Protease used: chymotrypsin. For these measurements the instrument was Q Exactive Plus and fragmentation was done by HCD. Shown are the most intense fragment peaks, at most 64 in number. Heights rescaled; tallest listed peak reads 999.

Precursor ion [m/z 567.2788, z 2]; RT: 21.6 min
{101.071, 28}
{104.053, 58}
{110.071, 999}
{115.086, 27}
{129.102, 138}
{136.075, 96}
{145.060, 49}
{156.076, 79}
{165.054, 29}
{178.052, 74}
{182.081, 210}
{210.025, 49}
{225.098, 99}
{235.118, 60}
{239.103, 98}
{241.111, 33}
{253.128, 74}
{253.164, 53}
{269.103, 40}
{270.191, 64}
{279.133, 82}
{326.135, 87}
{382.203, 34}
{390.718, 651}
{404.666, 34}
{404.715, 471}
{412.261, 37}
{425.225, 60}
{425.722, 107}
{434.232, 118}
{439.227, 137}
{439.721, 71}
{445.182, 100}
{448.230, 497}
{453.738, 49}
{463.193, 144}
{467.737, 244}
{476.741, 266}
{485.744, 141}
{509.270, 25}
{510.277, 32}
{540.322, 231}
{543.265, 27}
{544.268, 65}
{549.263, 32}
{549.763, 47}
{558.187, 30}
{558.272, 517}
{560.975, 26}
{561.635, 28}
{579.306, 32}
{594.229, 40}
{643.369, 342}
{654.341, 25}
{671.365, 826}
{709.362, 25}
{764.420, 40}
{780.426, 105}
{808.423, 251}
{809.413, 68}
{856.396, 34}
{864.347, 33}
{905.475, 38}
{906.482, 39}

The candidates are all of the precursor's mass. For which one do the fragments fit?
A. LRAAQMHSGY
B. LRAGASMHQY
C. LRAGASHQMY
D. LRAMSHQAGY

Candidate A: LRAAQMHSGY.

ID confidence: very high
Fragment ions:
  101.071 Imm-Q
  104.053 Imm-M
  110.071 Imm-H
  136.075 Imm-Y
  145.060 internal SG
  182.081 y1
  225.098 internal HS
  239.103 y2
  241.111 internal MH-28
  253.164 b2-17
  269.103 internal MH
  270.191 b2
  326.135 y3
  404.715 b7(2+)
  412.261 b4
  439.227 b8-18(2+)
  439.721 b8-17(2+)
  445.182 y4-18
  448.230 b8(2+)
  463.193 y4
  467.737 b9-18(2+)
  476.741 b9(2+)
  540.322 b5
  558.272 prec-18(2+)
  594.229 y5
  643.369 a6
  654.341 b6-17
  671.365 b6
  780.426 a7
  808.423 b7